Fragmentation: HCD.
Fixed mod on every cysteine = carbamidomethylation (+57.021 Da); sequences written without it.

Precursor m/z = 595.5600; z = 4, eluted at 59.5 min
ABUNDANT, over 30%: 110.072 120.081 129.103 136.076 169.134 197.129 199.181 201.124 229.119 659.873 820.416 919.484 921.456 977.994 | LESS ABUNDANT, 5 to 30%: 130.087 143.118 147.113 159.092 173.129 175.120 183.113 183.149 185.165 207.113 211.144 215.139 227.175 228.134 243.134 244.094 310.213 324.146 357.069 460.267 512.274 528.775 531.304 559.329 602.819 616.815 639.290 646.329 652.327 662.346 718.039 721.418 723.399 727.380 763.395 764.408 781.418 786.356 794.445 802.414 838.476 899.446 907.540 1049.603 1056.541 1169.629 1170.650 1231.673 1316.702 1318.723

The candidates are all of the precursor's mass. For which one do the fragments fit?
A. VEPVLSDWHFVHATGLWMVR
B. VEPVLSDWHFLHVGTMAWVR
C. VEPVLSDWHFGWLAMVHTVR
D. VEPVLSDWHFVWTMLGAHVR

B (VEPVLSDWHFLHVGTMAWVR). The number of matched b and y ions is 9 for A, 16 for B, 9 for C and 9 for D.

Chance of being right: 0.99
Explained peaks:
201.124,a2
169.134,int(PV-CO)
820.416,y7
197.129,int(PV)
110.072,Imm-H
229.119,b2
120.081,Imm-F
919.484,y8
977.994,y16 2+
921.456,y15 2+
1056.541,y9
175.120,y1
531.304,y4
763.395,y6
1169.629,y10
662.346,y5
727.380,y12 2+
652.327,y16 3+
159.092,Imm-W
1316.702,y11
460.267,y3
324.146,int(WH)
528.775,y9 2+
310.213,int(PVL)
512.274,int(PVLSD)